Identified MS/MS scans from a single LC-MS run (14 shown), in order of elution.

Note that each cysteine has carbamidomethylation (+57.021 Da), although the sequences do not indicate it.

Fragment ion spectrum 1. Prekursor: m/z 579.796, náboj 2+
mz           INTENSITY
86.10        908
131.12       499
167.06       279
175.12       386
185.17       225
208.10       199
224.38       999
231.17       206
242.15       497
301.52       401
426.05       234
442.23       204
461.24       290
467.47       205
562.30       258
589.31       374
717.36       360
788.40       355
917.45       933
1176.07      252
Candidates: {"LQEAQQAQSR": "near certain"}
Peaks accounted for: y1 +R (175.12), y4 +AQS (461.24), y5 +Q (589.31), y6 +Q (717.36), y7 +A (788.40), y8 +E (917.45), b2 +LQ (242.15), b4 +EA (442.23), imm(L/I) (86.10)

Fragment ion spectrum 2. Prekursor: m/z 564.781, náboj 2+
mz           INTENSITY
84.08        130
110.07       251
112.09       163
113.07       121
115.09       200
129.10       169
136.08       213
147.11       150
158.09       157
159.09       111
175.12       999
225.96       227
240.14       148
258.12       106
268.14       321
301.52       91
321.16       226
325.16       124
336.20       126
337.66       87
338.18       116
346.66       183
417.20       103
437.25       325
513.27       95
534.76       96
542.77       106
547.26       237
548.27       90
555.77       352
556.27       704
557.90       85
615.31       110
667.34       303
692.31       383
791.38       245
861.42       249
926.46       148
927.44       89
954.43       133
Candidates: {"(pyro)-QRGHTEVYR": "near certain"}
Peaks accounted for: y1 +R (175.12), y2 +Y (338.18), y3 +V (437.25), y5 +TE (667.34), y7 +GH (861.42), b2 +(pyro)-QR (268.14), b6 (692.31), b6²⁺ (346.66), b7 +V (791.38), y1-NH3 (158.09), y2-NH3 (321.16), b6-H2O²⁺ (337.66), a2 (240.14), precursor-H2O²⁺ (555.77), precursor-NH3²⁺ (556.27), imm(H) (110.07), imm(R-NH3) (112.09), imm(Y) (136.08)

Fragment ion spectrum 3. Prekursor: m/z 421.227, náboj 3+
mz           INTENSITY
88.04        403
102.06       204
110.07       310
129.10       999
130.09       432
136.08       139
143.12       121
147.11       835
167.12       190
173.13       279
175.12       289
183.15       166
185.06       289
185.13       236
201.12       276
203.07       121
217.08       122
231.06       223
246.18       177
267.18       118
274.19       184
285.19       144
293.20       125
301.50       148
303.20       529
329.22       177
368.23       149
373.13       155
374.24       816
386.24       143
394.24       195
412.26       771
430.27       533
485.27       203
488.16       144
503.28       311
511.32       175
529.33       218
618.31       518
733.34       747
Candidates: {"KTVTVDDEAGVK": "near certain"}
Peaks accounted for: y1 +K (147.11), y2 +V (246.18), y3 +G (303.20), y4 +A (374.24), y5 +E (503.28), y6 +D (618.31), y7 +D (733.34), b3 +KTV (329.22), b4 +T (430.27), b5 +V (529.33), y1-H2O (129.10), y1-NH3 (130.09), y3-H2O (285.19), y5-H2O (485.27), b4-H2O (412.26), b5-H2O (511.32), int. TV-CO (173.13), int. TV (201.12), int. DD-CO (203.07), int. DD (231.06), int. DEAG (373.13), imm(D) (88.04), imm(E) (102.06)

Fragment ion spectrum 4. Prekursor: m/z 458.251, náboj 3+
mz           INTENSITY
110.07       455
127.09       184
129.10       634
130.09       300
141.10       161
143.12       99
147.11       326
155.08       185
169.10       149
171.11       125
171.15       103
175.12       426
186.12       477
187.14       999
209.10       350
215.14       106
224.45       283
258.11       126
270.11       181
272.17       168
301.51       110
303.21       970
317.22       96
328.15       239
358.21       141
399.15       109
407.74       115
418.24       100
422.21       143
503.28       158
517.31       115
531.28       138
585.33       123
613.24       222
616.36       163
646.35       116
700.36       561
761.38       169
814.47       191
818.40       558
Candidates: {"NVHAHPTLGEAVK": "near certain"}
Peaks accounted for: y1 +K (147.11), y3 +AV (317.22), y5 +GE (503.28), y6 +L (616.36), y8 +PT (814.47), y8²⁺ (407.74), b4 (422.21), y1-H2O (129.10), y1-NH3 (130.09), a2 (186.12), int. GEA (258.11), imm(H) (110.07)

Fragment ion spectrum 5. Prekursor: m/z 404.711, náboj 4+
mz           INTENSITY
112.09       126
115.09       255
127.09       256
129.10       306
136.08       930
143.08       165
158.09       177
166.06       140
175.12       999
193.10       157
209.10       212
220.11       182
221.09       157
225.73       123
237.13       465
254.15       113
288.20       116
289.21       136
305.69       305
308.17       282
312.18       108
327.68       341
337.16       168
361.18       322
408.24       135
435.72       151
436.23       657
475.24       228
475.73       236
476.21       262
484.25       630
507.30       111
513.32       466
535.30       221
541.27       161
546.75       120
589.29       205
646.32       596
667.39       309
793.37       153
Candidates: {"VHAAGVNPTDRWHR": "near certain"}
Peaks accounted for: y1 +R (175.12), y2 +H (312.18), y4²⁺ +RW (327.68), y6²⁺ +TD (435.72), y7²⁺ +P (484.25), y8²⁺ +N (541.27), y8³⁺ (361.18), b2 +VH (237.13), b3 +A (308.17), b5 +AG (436.23), b6 +V (535.30), y1-NH3 (158.09), y7-H2O²⁺ (475.24), y7-NH3²⁺ (475.73), y11-NH3²⁺ (646.32), a6 (507.30), int. AA-CO (115.09), int. AA (143.08), int. HA (209.10), int. HAAG (337.16), imm(R-NH3) (112.09)

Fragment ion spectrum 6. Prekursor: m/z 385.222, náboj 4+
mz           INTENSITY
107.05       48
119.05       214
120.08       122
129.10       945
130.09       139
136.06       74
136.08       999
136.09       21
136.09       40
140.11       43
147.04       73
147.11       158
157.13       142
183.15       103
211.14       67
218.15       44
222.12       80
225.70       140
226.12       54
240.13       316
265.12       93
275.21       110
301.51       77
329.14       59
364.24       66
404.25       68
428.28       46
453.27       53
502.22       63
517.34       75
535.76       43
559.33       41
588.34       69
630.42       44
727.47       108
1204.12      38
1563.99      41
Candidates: {"YEKFDKPLIEKK": "near certain"}
Peaks accounted for: y1 +K (147.11), y2 +K (275.21), y3 +E (404.25), y4 +I (517.34), y5 +L (630.42), y6 +P (727.47), y6²⁺ (364.24), y7²⁺ +K (428.28), y9²⁺ +FD (559.33), y1-H2O (129.10), y1-NH3 (130.09), a2 (265.12), int. PL-CO (183.15), int. PL (211.14), int. PLIE (453.27), imm(F) (120.08), imm(Y) (136.08)

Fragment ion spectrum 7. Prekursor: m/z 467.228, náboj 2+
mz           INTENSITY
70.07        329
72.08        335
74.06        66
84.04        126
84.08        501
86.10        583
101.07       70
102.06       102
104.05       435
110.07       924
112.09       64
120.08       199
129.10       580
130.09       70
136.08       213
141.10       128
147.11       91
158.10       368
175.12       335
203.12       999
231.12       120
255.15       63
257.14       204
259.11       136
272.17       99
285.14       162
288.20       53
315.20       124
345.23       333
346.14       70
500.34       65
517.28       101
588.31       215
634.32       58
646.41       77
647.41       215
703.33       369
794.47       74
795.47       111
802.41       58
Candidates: {"MVDAGDIGR": "near certain"}
Peaks accounted for: y1 +R (175.12), y3 +IG (345.23), y5 +GD (517.28), y6 +A (588.31), y7 +D (703.33), y8 +V (802.41), b2 +MV (231.12), b3 +D (346.14), a2 (203.12), imm(V) (72.08), imm(L/I) (86.10), imm(M) (104.05), imm(R-NH3) (112.09)

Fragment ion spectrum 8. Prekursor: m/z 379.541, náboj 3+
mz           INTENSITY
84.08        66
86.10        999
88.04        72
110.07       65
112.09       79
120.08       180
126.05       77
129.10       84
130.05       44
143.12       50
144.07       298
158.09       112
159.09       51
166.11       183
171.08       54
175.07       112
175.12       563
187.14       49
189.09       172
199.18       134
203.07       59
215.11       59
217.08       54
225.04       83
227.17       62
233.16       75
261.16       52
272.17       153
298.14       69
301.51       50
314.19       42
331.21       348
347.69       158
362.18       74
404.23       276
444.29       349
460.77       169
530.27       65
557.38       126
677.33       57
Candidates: {"DTILFTDRR": "near certain"}
Peaks accounted for: y1 +R (175.12), y2²⁺ +R (166.11), y5²⁺ +FTD (347.69), y6²⁺ +L (404.23), y7²⁺ +I (460.77), b2 +DT (217.08), y1-NH3 (158.09), y3-NH3²⁺ (215.11), y4-NH3 (530.27), y5-NH3 (677.33), a1 (88.04), a2 (189.09), int. IL-CO (199.18), int. IL (227.17), int. LF-CO (233.16), int. LF (261.16), imm(L/I) (86.10), imm(R-NH3) (112.09), imm(F) (120.08)

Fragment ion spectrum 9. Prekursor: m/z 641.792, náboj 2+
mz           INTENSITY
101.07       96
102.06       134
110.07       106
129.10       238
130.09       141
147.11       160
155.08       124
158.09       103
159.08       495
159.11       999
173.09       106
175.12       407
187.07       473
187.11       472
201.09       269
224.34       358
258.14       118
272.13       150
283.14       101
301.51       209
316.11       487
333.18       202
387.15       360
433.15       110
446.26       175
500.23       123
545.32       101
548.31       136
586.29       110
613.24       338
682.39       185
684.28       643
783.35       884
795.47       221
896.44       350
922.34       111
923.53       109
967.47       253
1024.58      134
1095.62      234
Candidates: {"DAEALVAYCDR": "near certain"}
Peaks accounted for: y1 +R (175.12), y4 +YCD (613.24), y5 +A (684.28), y6 +V (783.35), y7 +L (896.44), y8 +A (967.47), b2 +DA (187.07), b3 +E (316.11), b4 +A (387.15), b5 +L (500.23), y1-NH3 (158.09), y3-NH3 (433.15), a2 (159.08), int. AE-CO (173.09), int. AE (201.09), imm(E) (102.06)
Likely also present: SVATQLHVLGEK [z=2] - y1 (147.11), b2 (187.11), b3 (258.14), y3 (333.18), y4 (446.26), y6 (682.39), y7 (795.47), y8 (923.53), y9 (1024.58), y10 (1095.62)

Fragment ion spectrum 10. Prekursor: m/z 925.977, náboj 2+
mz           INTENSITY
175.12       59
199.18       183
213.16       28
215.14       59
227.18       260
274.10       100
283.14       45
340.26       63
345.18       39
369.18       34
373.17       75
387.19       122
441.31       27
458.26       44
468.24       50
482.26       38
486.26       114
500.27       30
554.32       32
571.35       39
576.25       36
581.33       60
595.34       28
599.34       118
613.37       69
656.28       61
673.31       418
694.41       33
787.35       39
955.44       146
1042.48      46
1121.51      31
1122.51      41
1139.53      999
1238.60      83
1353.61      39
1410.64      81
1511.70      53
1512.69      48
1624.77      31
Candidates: {"IILTGDVPSPANPPSGCR": "near certain"}
Peaks accounted for: y1 +R (175.12), y5 (576.25), y6 +P (673.31), y7 +N (787.35), y9 +PA (955.44), y10 +S (1042.48), y11 +P (1139.53), y12 +V (1238.60), y13 +D (1353.61), y14 +G (1410.64), y15 +T (1511.70), y16 +L (1624.77), b2 +II (227.18), b3 +L (340.26), b4 +T (441.31), b6 +GD (613.37), y6-NH3 (656.28), y11-H2O (1121.51), y11-NH3 (1122.51), b6-H2O (595.34), b7-H2O (694.41), a2 (199.18), int. LT (215.14), int. TGD (274.10), int. PAN (283.14), int. GDVP (369.18), int. TGDV (373.17), int. LTGD (387.19)

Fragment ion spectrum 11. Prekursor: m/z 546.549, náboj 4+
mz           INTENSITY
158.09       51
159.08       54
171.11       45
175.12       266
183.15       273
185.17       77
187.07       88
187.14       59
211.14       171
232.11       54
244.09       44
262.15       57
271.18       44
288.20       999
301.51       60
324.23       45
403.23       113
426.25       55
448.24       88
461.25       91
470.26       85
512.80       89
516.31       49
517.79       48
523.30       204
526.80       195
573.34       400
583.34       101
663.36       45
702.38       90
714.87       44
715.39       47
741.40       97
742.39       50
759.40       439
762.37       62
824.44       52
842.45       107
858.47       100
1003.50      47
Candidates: {"AAYKHGLTPILCVGEGLDIR": "near certain"}
Peaks accounted for: y1 +R (175.12), y2 +I (288.20), y3 +D (403.23), y4 +L (516.31), y5 +G (573.34), y6 +E (702.38), y7 +G (759.40), y8 +V (858.47), b7 (741.40), b8 +T (842.45), b9²⁺ +P (470.26), b10²⁺ +I (526.80), b11²⁺ +L (583.34), b12²⁺ +C (663.36), y1-NH3 (158.09), y2-NH3 (271.18), b8-H2O (824.44), b9-H2O²⁺ (461.25), b10-H2O²⁺ (517.79), int. GE-CO (159.08), int. GL (171.11), int. PI-CO (183.15), int. GE (187.07), int. PI (211.14), int. GEG (244.09), int. PIL (324.23)

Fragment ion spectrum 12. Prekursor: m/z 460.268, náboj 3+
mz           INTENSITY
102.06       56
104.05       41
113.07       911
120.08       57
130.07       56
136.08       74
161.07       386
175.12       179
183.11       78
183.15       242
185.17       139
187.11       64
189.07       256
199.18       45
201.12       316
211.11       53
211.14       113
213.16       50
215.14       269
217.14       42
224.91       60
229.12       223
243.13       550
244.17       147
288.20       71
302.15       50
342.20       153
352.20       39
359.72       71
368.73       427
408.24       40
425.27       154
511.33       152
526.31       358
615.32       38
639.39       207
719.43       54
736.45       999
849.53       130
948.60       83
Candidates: {"GMLEVLPLTHIR": "near certain"}
Peaks accounted for: y1 +R (175.12), y2 +I (288.20), y3 +H (425.27), y4 +T (526.31), y5 +L (639.39), y6 +P (736.45), y6²⁺ (368.73), y7 +L (849.53), y8 +V (948.60), b2 +GM (189.07), b3 +L (302.15), y3-NH3 (408.24), y6-NH3 (719.43), y6-H2O²⁺ (359.72), a2 (161.07), int. LP-CO (183.15), int. VL-CO (185.17), int. EV-CO (201.12), int. EV-H2O (211.11), int. LP (211.14), int. VL (213.16), int. LT (215.14), int. EV (229.12), int. LE (243.13), int. LEV (342.20), int. LTH (352.20), imm(E) (102.06), imm(M) (104.05)

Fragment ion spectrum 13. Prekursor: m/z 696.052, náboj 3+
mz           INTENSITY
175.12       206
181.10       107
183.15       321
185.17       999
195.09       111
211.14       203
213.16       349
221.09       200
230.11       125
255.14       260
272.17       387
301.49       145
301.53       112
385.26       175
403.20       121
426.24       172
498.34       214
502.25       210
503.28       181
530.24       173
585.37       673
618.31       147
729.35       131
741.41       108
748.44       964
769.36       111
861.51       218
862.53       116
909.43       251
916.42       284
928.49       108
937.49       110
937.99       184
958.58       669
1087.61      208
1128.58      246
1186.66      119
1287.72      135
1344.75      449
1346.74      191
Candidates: {"IVTGAYHGTVEPLYSLIPR": "near certain"}
Peaks accounted for: y1 +R (175.12), y2 +P (272.17), y3 +I (385.26), y4 +L (498.34), y5 +S (585.37), y6 +Y (748.44), y7 +L (861.51), y8 +P (958.58), y9 +E (1087.61), y10 +V (1186.66), y11 +T (1287.72), y12 +G (1344.75), y13²⁺ +H (741.41), y17²⁺ (937.49), b2 +IV (213.16), b11 (1128.58), y2-NH3 (255.14), y17-H2O²⁺ (928.49), a2 (185.17), int. PL-CO (183.15), int. HG (195.09), int. PL (211.14), int. TGA (230.11), y17²⁺ isotope (937.99)

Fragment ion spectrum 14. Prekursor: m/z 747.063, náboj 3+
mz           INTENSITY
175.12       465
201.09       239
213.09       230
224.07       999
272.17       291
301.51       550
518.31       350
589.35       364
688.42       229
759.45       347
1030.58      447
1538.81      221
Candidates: {"IELGAAEEPDAIAEAAVAMVLR": "very likely"}
Peaks accounted for: y1 +R (175.12), y4 +MVL (518.31), y5 +A (589.35), y6 +V (688.42), y7 +A (759.45), y10 +AEA (1030.58), int. AE (201.09), int. PD (213.09)

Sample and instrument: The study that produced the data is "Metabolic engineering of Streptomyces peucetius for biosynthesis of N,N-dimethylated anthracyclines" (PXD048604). This one is from Streptomyces peucetius subsp. caesius. Digestion was done with trypsin. Instrument: Q Exactive HF (fragmentation by HCD).